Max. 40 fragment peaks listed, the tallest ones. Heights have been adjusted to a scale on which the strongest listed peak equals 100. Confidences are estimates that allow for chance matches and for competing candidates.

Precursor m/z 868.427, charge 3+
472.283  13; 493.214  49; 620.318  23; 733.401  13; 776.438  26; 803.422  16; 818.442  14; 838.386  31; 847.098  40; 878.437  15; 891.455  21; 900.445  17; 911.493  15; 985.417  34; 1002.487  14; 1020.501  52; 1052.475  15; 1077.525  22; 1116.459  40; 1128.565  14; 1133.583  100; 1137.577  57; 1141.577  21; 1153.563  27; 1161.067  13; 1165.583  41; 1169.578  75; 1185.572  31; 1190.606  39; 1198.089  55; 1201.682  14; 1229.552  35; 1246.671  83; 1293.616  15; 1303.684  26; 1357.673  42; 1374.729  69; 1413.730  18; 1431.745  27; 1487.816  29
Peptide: AH[Carbamidomethyl]PDVFNM[Oxidation]MLQILEDGRLTDSK (prob. 0.30) / AHPD[Carbamidomethyl]VFNM[Oxidation]MLQILEDGRLTDSK (prob. 0.25) / [Carbamidomethyl]-AHPDVFNM[Oxidation]MLQILEDGRLTDSK (prob. 0.10)
These differ only in where the modification sits.
Peaks accounted for (best match):
y7	776.438
y8	891.455
y9	1020.501
y10	1133.583
y11	1246.671
y12	1374.729
y13	1487.816
y20++	1169.578
b7	838.386
b8	985.417
b8++	493.214
b9	1116.459
b10	1229.552
b18++	1077.525
b20++	1185.572
y9-H2O	1002.487
y20-CH4SO++	1137.577
y20-NH3++	1161.067
b11-CH4SO	1293.616
precursor-CH4SO+++	847.098

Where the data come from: Taxon: Arabidopsis thaliana. Conditions of this sample: material: rosette leaf, StrepTactin affinity eluate. The proteins were cleaved with trypsin. The spectra were recorded on Q Exactive.